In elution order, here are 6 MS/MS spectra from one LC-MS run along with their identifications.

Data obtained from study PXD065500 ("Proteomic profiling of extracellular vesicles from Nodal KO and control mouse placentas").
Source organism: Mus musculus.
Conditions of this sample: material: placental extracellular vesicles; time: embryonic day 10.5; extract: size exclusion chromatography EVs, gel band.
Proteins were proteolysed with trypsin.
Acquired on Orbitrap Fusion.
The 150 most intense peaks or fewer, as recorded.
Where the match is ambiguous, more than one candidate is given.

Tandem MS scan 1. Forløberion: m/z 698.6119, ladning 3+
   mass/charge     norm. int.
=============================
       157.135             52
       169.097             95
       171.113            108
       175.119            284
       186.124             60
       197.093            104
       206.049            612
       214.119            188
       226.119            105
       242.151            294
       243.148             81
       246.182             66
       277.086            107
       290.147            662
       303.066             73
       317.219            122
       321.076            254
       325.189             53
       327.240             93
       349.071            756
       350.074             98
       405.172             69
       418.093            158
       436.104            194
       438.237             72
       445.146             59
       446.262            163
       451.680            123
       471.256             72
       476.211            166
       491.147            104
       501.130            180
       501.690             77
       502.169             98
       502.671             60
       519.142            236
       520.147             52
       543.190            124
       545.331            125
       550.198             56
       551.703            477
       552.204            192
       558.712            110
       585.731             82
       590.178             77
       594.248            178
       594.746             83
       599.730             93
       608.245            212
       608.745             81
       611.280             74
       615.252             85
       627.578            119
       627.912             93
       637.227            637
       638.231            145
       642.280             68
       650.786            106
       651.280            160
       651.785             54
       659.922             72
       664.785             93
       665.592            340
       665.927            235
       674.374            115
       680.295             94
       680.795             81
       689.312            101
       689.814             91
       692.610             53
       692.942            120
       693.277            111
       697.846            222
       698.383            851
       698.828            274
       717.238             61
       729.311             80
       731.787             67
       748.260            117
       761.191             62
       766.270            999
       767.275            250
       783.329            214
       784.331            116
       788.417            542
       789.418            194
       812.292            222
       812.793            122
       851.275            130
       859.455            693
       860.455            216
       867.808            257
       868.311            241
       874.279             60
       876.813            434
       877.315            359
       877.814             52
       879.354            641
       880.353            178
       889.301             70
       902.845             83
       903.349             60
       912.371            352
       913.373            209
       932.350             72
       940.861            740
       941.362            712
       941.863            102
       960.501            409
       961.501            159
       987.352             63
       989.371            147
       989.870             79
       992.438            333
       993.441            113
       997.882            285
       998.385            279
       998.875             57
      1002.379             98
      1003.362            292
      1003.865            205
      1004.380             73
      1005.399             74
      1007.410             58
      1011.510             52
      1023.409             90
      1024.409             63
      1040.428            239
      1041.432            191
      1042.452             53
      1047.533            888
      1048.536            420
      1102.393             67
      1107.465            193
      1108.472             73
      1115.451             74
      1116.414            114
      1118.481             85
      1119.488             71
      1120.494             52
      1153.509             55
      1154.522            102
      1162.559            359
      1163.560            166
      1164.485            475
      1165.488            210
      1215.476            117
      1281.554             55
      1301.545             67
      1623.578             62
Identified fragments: y1 175.119; y2 290.147; y3 405.172; y4 476.211; y5 637.227; y6 766.270; y7 879.354; y8 992.438; y9 1107.465; y10 1164.485; y11 1301.545; y11 2+ 651.280; y12 2+ 731.787; y13 1623.578; y13 2+ 812.292; y14 2+ 876.813; y15 2+ 940.861; y15 3+ 627.578; y16 2+ 997.882; y16 3+ 665.592; b2 214.119; b4 471.256; b9 1102.393; b9 2+ 551.703; b10 1215.476; b10 2+ 608.245; b11 2+ 664.785; b12 2+ 729.311; b15 2+ 902.845; y6-H2O 748.260; y14-H2O 2+ 867.808; y15-NH3 2+ 932.350; y16-NH3 2+ 989.371; b2-NH3 197.093; b3-NH3 325.189; b5-NH3 615.252; b9-NH3 2+ 543.190; b10-NH3 2+ 599.730; a2 186.124; prec-H2O 3+ 692.610; prec-NH3 3+ 692.942; internal NK 243.148; b9 2+ isotope 552.204; b10 2+ isotope 608.745; y15 3+ isotope 627.912; y5 isotope 638.231; y11 2+ isotope 651.785; y16 3+ isotope 665.927; prec-NH3 3+ isotope 693.277; y6 isotope 767.275; y13 2+ isotope 812.793; y14-H2O 2+ isotope 868.311; y14 2+ isotope 877.315; y14 2+ 2nd isotope 877.814; y7 isotope 880.353; b15 2+ isotope 903.349; y15 2+ isotope 941.362; y15 2+ 2nd isotope 941.863; y16-NH3 2+ isotope 989.870; y8 isotope 993.441; y16 2+ isotope 998.385; y16 2+ 2nd isotope 998.875; y9 isotope 1108.472; y10 isotope 1165.488
Potential peptides:
* VNKEC[+58.0055]C[+58.0055]HGDLLEC[+58.0055]ADDR (0.90)
Species: Mus musculus

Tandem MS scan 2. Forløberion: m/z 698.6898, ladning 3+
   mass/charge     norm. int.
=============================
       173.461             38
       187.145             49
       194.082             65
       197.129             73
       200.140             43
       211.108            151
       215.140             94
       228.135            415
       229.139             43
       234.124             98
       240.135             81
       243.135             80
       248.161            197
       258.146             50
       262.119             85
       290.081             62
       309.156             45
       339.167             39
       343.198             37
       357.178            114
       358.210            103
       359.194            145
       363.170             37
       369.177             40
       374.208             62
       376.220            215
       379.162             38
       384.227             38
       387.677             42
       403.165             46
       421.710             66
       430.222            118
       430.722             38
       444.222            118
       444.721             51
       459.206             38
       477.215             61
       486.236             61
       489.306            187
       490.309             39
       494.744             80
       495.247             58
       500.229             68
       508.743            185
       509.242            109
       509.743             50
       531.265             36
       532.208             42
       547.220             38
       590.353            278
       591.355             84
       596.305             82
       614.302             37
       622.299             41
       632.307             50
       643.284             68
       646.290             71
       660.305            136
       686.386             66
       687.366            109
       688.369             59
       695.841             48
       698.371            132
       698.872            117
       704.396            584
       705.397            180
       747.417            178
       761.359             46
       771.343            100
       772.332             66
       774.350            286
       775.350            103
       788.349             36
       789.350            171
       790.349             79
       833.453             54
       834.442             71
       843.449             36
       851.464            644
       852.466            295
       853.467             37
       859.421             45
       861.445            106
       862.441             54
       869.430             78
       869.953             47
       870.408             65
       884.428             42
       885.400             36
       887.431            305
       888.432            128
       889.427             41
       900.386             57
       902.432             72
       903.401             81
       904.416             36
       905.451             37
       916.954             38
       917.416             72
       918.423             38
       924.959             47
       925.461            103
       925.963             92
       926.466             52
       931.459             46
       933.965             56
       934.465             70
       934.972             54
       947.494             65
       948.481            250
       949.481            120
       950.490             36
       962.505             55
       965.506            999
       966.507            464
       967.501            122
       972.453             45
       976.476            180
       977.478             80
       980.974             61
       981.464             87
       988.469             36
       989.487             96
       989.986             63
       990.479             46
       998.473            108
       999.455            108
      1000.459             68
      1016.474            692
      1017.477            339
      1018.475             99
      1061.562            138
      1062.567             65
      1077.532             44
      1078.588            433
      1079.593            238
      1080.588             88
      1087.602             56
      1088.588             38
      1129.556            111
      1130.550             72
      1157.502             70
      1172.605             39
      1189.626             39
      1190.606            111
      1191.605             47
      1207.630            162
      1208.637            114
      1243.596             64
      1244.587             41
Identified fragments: y2 248.161; y3 376.220; y4 489.306; y5 590.353; y6 704.396; y7 851.464; y8 965.506; y9 1078.588; y10 1207.630; y15 2+ 933.965; b2 228.135; b3 357.178; b5 646.290; b6 774.350; b6 2+ 387.677; b7 887.431; b7 2+ 444.222; b8 1016.474; b8 2+ 508.743; b9 1129.556; b10 1243.596; b10 2+ 622.299; b11 2+ 695.841; y3-H2O 358.210; y3-NH3 359.194; y6-H2O 686.386; y6-NH3 687.366; y7-H2O 833.453; y7-NH3 834.442; y8-H2O 947.494; y8-NH3 948.481; y9-NH3 1061.562; y10-H2O 1189.626; y10-NH3 1190.606; y15-H2O 2+ 924.959; y15-NH3 2+ 925.461; y16-NH3 2+ 989.487; b2-NH3 211.108; b3-H2O 339.167; b6-NH3 2+ 379.162; b7-NH3 870.408; b8-H2O 998.473; b8-NH3 999.455; b8-NH3 2+ 500.229; a2 200.140; a8 988.469; internal TL-CO 187.145; internal TL-H2O 197.129; internal TL 215.140; internal NF-CO 234.124; internal EK-H2O 240.135; internal LE 243.135; internal EK 258.146; internal NF 262.119; internal C[+58.0055]Q 290.081; internal TLQ 343.198; internal FNT 363.170; internal C[+58.0055]QL 403.165; internal NFNT 477.215; internal KC[+58.0055]QL 531.265; internal C[+58.0055]QLE 532.208; internal QEKC[+58.0055] 547.220; b2 isotope 229.139; b7 2+ isotope 444.721; y4 isotope 490.309; b8 2+ isotope 509.242; b8 2+ 2nd isotope 509.743; y5 isotope 591.355; y6-NH3 isotope 688.369; y6 isotope 705.397; b6 isotope 775.350; y7 isotope 852.466; y7 2nd isotope 853.467; b7 isotope 888.432; b7 2nd isotope 889.427; y15-NH3 2+ isotope 925.963; y15-NH3 2+ 2nd isotope 926.466; y15 2+ isotope 934.465; y15 2+ 2nd isotope 934.972; y8-NH3 isotope 949.481; y8-NH3 2nd isotope 950.490; y8 isotope 966.507; y8 2nd isotope 967.501; y16-NH3 2+ isotope 989.986; y16-NH3 2+ 2nd isotope 990.479; b8-NH3 isotope 1000.459; b8 isotope 1017.477; b8 2nd isotope 1018.475; y9-NH3 isotope 1062.567; y9 isotope 1079.593; y9 2nd isotope 1080.588; b9 isotope 1130.550; y10-NH3 isotope 1191.605; y10 isotope 1208.637; b10 isotope 1244.587
Potential peptides:
* VQEKC[+58.0055]QLEINFNTLQTK (0.90)
Probably mixed in: AAAGIVSYGQTDGSAPQVFTR/3 at m/z 699.35, with b5 384.227; y6 747.417; y9 962.505; y10 1077.532

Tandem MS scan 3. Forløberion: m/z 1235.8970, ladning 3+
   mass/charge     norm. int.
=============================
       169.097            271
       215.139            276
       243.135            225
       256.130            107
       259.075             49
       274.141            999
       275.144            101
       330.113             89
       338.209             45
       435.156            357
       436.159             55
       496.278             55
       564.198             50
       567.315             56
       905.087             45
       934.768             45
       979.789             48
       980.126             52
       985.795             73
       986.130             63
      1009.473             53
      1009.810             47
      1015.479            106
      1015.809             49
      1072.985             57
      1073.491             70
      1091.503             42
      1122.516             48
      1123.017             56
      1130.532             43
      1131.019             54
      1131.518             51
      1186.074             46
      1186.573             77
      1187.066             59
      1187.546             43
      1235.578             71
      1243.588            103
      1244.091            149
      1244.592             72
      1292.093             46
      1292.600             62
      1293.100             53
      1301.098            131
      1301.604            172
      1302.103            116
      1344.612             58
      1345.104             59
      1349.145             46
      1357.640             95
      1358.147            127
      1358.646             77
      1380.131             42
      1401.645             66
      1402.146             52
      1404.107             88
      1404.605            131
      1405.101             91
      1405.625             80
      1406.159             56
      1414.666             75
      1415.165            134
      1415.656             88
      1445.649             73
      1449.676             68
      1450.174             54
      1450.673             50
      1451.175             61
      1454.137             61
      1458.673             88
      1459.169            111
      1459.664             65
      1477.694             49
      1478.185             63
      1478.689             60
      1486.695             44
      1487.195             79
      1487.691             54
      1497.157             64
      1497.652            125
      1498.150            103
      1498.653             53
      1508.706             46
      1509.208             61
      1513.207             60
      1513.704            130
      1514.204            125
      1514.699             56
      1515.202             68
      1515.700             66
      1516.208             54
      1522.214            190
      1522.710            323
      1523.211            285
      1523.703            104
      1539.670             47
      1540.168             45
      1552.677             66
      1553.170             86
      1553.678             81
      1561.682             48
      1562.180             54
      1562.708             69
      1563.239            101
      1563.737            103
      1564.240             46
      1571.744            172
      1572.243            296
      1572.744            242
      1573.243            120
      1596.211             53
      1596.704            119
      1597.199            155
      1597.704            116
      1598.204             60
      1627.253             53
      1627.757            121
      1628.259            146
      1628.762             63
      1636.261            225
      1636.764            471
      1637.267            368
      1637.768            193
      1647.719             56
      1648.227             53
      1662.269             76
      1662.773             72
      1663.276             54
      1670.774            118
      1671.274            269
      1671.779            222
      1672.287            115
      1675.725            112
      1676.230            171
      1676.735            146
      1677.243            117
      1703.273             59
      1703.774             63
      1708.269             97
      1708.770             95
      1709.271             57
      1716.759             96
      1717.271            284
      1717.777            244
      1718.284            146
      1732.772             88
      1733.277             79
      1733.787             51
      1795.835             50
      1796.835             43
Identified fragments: y3 274.141; y4 435.156; y5 564.198; y15 1561.682; y21 2+ 1131.019; y26 2+ 1404.107; y28 2+ 1497.157; y30 2+ 1596.704; y32 2+ 1675.725; b2 243.135; b17 1795.835; b19 2+ 1015.479; b20 2+ 1072.985; b22 2+ 1186.074; b23 2+ 1243.588; b24 2+ 1301.098; b25 2+ 1357.640; b26 2+ 1414.666; b28 2+ 1486.695; b29 2+ 1522.214; b30 2+ 1571.744; b31 2+ 1636.261; b32 2+ 1716.759; y3-H2O 256.130; y21-NH3 2+ 1122.516; y29-NH3 2+ 1552.677; b3-H2O 338.209; b5-H2O 496.278; b6-H2O 567.315; b24-H2O 2+ 1292.093; b26-NH3 2+ 1406.159; b27-NH3 2+ 1449.676; b28-H2O 2+ 1477.694; b29-H2O 2+ 1513.207; b29-NH3 2+ 1513.704; b30-NH3 2+ 1563.239; b31-H2O 2+ 1627.253; b31-NH3 2+ 1627.757; b32-NH3 2+ 1708.269; a2 215.139; internal PA 169.097; internal C[+58.0055]P 259.075; internal C[+58.0055]PA 330.113; y3 isotope 275.144; y4 isotope 436.159; b20 2+ isotope 1073.491; y21-NH3 2+ isotope 1123.017; y21 2+ isotope 1131.518; b22 2+ isotope 1186.573; b22 2+ 2nd isotope 1187.066; b23 2+ isotope 1244.091; b23 2+ 2nd isotope 1244.592; b24-H2O 2+ isotope 1292.600; b24-H2O 2+ 2nd isotope 1293.100; b24 2+ isotope 1301.604; b24 2+ 2nd isotope 1302.103; b25 2+ isotope 1358.147; b25 2+ 2nd isotope 1358.646; y26 2+ isotope 1404.605; y26 2+ 2nd isotope 1405.101; y26 2+ 3rd isotope 1405.625; b26 2+ isotope 1415.165; b26 2+ 2nd isotope 1415.656; b27-NH3 2+ isotope 1450.174; b27-NH3 2+ 2nd isotope 1450.673; b27-NH3 2+ 3rd isotope 1451.175; b28-H2O 2+ isotope 1478.185; b28-H2O 2+ 2nd isotope 1478.689; b28 2+ isotope 1487.195; b28 2+ 2nd isotope 1487.691; y28 2+ isotope 1497.652; y28 2+ 2nd isotope 1498.150; y28 2+ 3rd isotope 1498.653; b29-NH3 2+ isotope 1514.204; b29-NH3 2+ 2nd isotope 1514.699; b29-NH3 2+ 3rd isotope 1515.202; b29 2+ isotope 1522.710; b29 2+ 2nd isotope 1523.211; b29 2+ 3rd isotope 1523.703; y29-NH3 2+ isotope 1553.170; y29-NH3 2+ 2nd isotope 1553.678; y15 isotope 1562.708; b30-NH3 2+ isotope 1563.737; b30-NH3 2+ 2nd isotope 1564.240; b30 2+ isotope 1572.243; b30 2+ 2nd isotope 1572.744; b30 2+ 3rd isotope 1573.243; y30 2+ isotope 1597.199; y30 2+ 2nd isotope 1597.704; y30 2+ 3rd isotope 1598.204; b31-NH3 2+ isotope 1628.259; b31-NH3 2+ 2nd isotope 1628.762; b31 2+ isotope 1636.764; b31 2+ 2nd isotope 1637.267; b31 2+ 3rd isotope 1637.768; y32 2+ isotope 1676.230; y32 2+ 2nd isotope 1676.735; y32 2+ 3rd isotope 1677.243; b32-NH3 2+ isotope 1708.770; b32-NH3 2+ 2nd isotope 1709.271; b32 2+ isotope 1717.271; b32 2+ 2nd isotope 1717.777; b32 2+ 3rd isotope 1718.284; b17 isotope 1796.835
Potential peptides:
* EILGTAQSVGC[+58.0055]NVDGRHPHDIIDDINSGAVEC[+58.0055]PAS (0.90)
Species: Mus musculus

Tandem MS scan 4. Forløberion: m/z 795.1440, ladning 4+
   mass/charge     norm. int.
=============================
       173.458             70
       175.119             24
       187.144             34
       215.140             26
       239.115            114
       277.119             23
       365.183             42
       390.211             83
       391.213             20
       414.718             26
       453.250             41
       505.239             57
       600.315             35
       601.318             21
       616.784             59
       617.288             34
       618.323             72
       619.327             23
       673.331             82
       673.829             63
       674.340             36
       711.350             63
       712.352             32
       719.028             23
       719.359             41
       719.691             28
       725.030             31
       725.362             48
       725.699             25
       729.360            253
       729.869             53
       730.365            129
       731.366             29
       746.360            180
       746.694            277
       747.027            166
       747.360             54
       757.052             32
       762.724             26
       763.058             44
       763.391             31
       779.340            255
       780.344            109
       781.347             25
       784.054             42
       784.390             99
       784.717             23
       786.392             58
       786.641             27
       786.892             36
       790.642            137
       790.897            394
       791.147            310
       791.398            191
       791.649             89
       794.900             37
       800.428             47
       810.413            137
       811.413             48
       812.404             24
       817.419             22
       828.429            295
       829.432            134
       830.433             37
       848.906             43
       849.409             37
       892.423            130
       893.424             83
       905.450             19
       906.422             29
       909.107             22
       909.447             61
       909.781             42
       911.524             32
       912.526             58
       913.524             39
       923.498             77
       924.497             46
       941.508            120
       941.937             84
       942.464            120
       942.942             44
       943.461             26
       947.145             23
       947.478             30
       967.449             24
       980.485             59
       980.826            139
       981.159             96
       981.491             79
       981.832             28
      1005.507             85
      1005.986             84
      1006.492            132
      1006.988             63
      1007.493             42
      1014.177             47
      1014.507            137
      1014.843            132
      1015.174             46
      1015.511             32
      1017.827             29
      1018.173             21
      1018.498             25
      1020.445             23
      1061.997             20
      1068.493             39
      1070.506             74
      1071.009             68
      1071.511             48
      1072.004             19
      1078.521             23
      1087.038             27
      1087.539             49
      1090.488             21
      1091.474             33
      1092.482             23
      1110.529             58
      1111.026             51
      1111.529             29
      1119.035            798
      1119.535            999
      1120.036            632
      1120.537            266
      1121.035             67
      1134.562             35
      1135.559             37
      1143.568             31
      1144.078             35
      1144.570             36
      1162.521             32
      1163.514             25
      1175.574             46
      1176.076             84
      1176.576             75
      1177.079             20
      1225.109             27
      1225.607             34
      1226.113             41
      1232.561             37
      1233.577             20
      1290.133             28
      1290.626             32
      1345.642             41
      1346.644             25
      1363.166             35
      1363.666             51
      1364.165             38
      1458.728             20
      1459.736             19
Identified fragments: y1 175.119; y3 390.211; y4 505.239; y5 618.323; y6 779.340; y7 892.423; y8 1005.507; y13 2+ 848.906; y14 2+ 906.422; y15 2+ 941.937; y16 2+ 1005.986; y17 2+ 1070.506; y18 2+ 1119.035; y18 3+ 746.360; y19 2+ 1175.574; y19 3+ 784.054; y20 2+ 1225.109; y22 2+ 1363.166; y22 3+ 909.107; y24 3+ 980.485; y25 3+ 1014.177; b2 239.115; b4 453.250; b5 600.315; b6 729.360; b6 2+ 365.183; b7 828.429; b7 2+ 414.718; b8 941.508; b18 2+ 1087.038; b18 3+ 725.030; b19 3+ 762.724; y17-NH3 2+ 1061.997; y18-NH3 2+ 1110.529; b6-H2O 711.350; b7-H2O 810.413; b8-H2O 923.498; b18-NH3 2+ 1078.521; a7 800.428; a8 913.524; prec-H2O 4+ 790.642; prec-NH3 4+ 790.897; internal TI-CO 187.144; internal TI 215.140; internal FE 277.119; y3 isotope 391.213; b5 isotope 601.318; y5 isotope 619.327; b6-H2O isotope 712.352; b18 3+ isotope 725.362; b18 3+ 2nd isotope 725.699; b6 isotope 730.365; b6 2nd isotope 731.366; y18 3+ isotope 746.694; y18 3+ 2nd isotope 747.027; y18 3+ 3rd isotope 747.360; b19 3+ isotope 763.058; b19 3+ 2nd isotope 763.391; y6 isotope 780.344; y6 2nd isotope 781.347; y19 3+ isotope 784.390; y19 3+ 2nd isotope 784.717; prec-NH3 4+ isotope 791.147; prec-NH3 4+ 2nd isotope 791.398; prec-NH3 4+ 3rd isotope 791.649; b7-H2O isotope 811.413; b7-H2O 2nd isotope 812.404; b7 isotope 829.432; b7 2nd isotope 830.433; y13 2+ isotope 849.409; y7 isotope 893.424; y22 3+ isotope 909.447; y22 3+ 2nd isotope 909.781; b8-H2O isotope 924.497; y24 3+ isotope 980.826; y24 3+ 2nd isotope 981.159; y24 3+ 3rd isotope 981.491; y16 2+ isotope 1006.492; y16 2+ 2nd isotope 1006.988; y16 2+ 3rd isotope 1007.493; y25 3+ isotope 1014.507; y25 3+ 2nd isotope 1014.843; y25 3+ 3rd isotope 1015.174; y17 2+ isotope 1071.009; y17 2+ 2nd isotope 1071.511; y17 2+ 3rd isotope 1072.004; b18 2+ isotope 1087.539; y18-NH3 2+ isotope 1111.026; y18-NH3 2+ 2nd isotope 1111.529; y18 2+ isotope 1119.535; y18 2+ 2nd isotope 1120.036; y18 2+ 3rd isotope 1120.537; y19 2+ isotope 1176.076; y19 2+ 2nd isotope 1176.576; y19 2+ 3rd isotope 1177.079; y20 2+ isotope 1225.607; y20 2+ 2nd isotope 1226.113; y22 2+ isotope 1363.666; y22 2+ 2nd isotope 1364.165
Potential peptides:
* HTTIFEVLPEKADRDQYELLC[+58.0055]LDNTR (0.90)
Species: Mus musculus

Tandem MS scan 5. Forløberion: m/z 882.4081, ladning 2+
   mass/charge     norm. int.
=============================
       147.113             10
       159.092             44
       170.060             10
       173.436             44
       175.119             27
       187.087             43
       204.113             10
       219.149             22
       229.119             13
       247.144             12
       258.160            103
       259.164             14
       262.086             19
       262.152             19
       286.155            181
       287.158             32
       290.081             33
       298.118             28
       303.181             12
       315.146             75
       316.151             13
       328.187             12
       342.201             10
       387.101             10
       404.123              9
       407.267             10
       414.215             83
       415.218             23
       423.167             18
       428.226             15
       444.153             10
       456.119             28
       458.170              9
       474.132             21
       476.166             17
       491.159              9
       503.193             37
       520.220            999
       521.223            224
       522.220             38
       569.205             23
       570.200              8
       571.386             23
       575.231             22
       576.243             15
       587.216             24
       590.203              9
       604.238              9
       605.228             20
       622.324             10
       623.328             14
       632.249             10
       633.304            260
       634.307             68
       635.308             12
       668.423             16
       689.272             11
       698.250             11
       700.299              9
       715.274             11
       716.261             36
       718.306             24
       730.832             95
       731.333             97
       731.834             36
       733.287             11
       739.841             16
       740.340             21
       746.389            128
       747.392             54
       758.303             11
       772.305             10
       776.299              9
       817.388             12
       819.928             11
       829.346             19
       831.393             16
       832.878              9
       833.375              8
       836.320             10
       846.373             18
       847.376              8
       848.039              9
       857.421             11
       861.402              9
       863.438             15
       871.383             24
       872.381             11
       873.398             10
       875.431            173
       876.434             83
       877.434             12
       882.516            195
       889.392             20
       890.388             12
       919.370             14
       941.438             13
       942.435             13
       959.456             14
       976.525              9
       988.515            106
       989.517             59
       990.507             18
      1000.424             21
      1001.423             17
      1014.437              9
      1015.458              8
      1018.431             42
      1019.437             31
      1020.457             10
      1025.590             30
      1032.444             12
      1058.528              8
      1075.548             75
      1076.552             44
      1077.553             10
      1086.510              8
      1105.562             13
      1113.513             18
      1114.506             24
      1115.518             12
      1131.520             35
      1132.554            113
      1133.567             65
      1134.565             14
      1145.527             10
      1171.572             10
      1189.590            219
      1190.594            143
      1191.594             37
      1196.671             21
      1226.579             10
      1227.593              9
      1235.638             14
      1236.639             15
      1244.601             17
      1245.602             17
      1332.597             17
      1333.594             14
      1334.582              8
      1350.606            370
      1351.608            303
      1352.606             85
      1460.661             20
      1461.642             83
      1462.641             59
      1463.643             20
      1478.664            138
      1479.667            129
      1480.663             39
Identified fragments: y1 175.119; y2 262.152; y3 423.167; y4 520.220; y5 633.304; y6 746.389; y7 875.431; y8 988.515; y9 1075.548; y11 1189.590; y12 1350.606; y13 1478.664; y13 2+ 739.841; y14 2+ 832.878; b2 286.155; b3 414.215; b4 575.231; b5 632.249; b6 689.272; b7 776.299; b8 889.392; b9 1018.431; b10 1131.520; b11 1244.601; y4-NH3 503.193; y7-H2O 857.421; y9-NH3 1058.528; y11-H2O 1171.572; y12-H2O 1332.597; y13-H2O 1460.661; y13-NH3 1461.642; y13-H2O 2+ 730.832; b8-H2O 871.383; b9-H2O 1000.424; b10-H2O 1113.513; b11-H2O 1226.579; a2 258.160; a8 861.402; prec-H2O 2+ 873.398; internal QC[+58.0055]-CO 262.086; internal QC[+58.0055] 290.081; internal WQ 315.146; internal QC[+58.0055]GG 404.123; internal WQC[+58.0055] 476.166; Imm-W 159.092; a2 isotope 259.164; b2 isotope 287.158; internal WQ isotope 316.151; b3 isotope 415.218; y4 isotope 521.223; y4 2nd isotope 522.220; b4 isotope 576.243; y5 isotope 634.307; y5 2nd isotope 635.308; y13-H2O 2+ isotope 731.333; y13-H2O 2+ 2nd isotope 731.834; y13 2+ isotope 740.340; y6 isotope 747.392; y14 2+ isotope 833.375; b8-H2O isotope 872.381; y7 isotope 876.434; y7 2nd isotope 877.434; b8 isotope 890.388; y8 isotope 989.517; y8 2nd isotope 990.507; b9-H2O isotope 1001.423; b9 isotope 1019.437; b9 2nd isotope 1020.457; y9 isotope 1076.552; y9 2nd isotope 1077.553; b10-H2O isotope 1114.506; b10-H2O 2nd isotope 1115.518; y11 isotope 1190.594; y11 2nd isotope 1191.594; b11-H2O isotope 1227.593; b11 isotope 1245.602; y12-H2O isotope 1333.594; y12-H2O 2nd isotope 1334.582; y12 isotope 1351.608; y12 2nd isotope 1352.606; y13-NH3 isotope 1462.641; y13-NH3 2nd isotope 1463.643; y13 isotope 1479.667; y13 2nd isotope 1480.663
Potential peptides:
* VWQC[+58.0055]GGSLEIIPC[+58.0055]SR (0.90)
Species: Mus musculus

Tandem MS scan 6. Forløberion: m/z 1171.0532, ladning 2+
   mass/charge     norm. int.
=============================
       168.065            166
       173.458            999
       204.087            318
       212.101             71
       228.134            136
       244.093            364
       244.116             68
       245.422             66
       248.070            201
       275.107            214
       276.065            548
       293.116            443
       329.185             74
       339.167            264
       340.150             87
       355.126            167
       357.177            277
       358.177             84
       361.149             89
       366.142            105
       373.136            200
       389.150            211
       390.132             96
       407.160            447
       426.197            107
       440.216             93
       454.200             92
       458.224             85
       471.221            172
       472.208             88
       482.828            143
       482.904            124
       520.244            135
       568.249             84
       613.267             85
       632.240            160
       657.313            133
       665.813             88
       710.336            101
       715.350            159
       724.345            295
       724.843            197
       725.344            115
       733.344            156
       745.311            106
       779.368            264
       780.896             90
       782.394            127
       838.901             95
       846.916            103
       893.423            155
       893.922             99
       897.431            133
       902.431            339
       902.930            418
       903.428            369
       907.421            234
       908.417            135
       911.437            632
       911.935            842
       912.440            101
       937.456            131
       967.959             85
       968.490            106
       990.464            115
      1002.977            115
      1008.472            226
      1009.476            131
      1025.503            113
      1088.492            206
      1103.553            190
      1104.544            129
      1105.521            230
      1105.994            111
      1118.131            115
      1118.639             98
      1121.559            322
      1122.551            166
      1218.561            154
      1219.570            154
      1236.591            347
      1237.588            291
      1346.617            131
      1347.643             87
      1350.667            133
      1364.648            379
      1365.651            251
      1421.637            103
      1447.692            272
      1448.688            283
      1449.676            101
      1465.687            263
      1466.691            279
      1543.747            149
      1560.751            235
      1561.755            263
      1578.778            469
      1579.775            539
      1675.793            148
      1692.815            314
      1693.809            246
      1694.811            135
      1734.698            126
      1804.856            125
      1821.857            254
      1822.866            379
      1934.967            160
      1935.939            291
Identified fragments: y2 293.116; y3 407.160; y4 520.244; y9 1105.521; b3 373.136; b4 472.208; b7 779.368; b8 907.421; b9 1008.472; b10 1121.559; b11 1236.591; b12 1364.648; b13 1465.687; b13 2+ 733.344; b14 1578.778; b15 1692.815; b15 2+ 846.916; b16 1821.857; b16 2+ 911.437; b17 1934.967; y2-H2O 275.107; y3-H2O 389.150; y3-NH3 390.132; y6-H2O 745.311; y9-NH3 1088.492; b3-H2O 355.126; b4-H2O 454.200; b9-H2O 990.464; b10-H2O 1103.553; b11-H2O 1218.561; b12-H2O 1346.617; b13-H2O 1447.692; b13-NH3 1448.688; b13-H2O 2+ 724.345; b14-H2O 1560.751; b14-NH3 1561.755; b14-H2O 2+ 780.896; b15-NH3 1675.793; b16-NH3 1804.856; b16-H2O 2+ 902.431; b16-NH3 2+ 902.930; internal LN 228.134; internal EN 244.093; internal NC[+58.0055]-CO 248.070; internal NC[+58.0055] 276.065; internal TLN 329.185; internal LDQ 357.177; internal QTLD 458.224; internal NELN 471.221; internal LDQ isotope 358.177; b13-H2O 2+ isotope 724.843; b13-H2O 2+ 2nd isotope 725.344; b16-NH3 2+ isotope 903.428; b8 isotope 908.417; b16 2+ isotope 911.935; b16 2+ 2nd isotope 912.440; b9 isotope 1009.476; b10-H2O isotope 1104.544; b10 isotope 1122.551; b11-H2O isotope 1219.570; b11 isotope 1237.588; b12 isotope 1365.651; b13-NH3 isotope 1449.676; b13 isotope 1466.691; b14 isotope 1579.775; b15 isotope 1693.809; b15 2nd isotope 1694.811; b16 isotope 1822.866; b17 isotope 1935.939
Potential peptides:
* EENVGLHQTLDQTLNELNC[+58.0055]I (0.90)
Species: Mus musculus